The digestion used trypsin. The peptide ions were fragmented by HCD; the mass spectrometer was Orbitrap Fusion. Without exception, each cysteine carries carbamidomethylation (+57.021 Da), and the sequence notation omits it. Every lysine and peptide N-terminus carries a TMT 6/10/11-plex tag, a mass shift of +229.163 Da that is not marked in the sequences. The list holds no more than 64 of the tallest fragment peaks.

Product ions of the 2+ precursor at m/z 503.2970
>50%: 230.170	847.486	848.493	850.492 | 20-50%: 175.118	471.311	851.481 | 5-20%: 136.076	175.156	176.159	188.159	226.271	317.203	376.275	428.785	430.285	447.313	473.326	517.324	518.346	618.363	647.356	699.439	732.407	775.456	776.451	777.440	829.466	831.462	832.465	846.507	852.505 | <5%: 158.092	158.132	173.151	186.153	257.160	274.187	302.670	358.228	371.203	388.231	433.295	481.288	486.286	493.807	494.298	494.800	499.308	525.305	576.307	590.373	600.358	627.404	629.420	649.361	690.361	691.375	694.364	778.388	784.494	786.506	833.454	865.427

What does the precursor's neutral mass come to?
Subtract 1.00728 from the m/z and multiply the result by 2: 1004.579 Da.

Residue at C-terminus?
Arginine (R)

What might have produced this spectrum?
SISTNVR
Certainty: 98%

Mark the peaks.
{"whole tag": 230.170, "y1": 175.118, "b5": 732.407, "b3": 517.324, "b4": 618.363, "b2": 430.285, "b1": 317.203, "b6": 831.462, "y2-NH3": 257.160, "y1-NH3": 158.092, "parent-H2O++ iso1": 494.800, "parent-H2O++": 494.298, "b3-H2O": 499.308, "y2": 274.187, "y5": 576.307, "b4-H2O": 600.358, "a4": 590.373, "y3-NH3": 371.203, "y3": 388.231}

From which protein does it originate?
Armadillo-like helical domain-containing protein 3 (ARMH3, Q5T2E6), residues 662 to 668.

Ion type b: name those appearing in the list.
b1, b2, b3, b4, b5 and b6.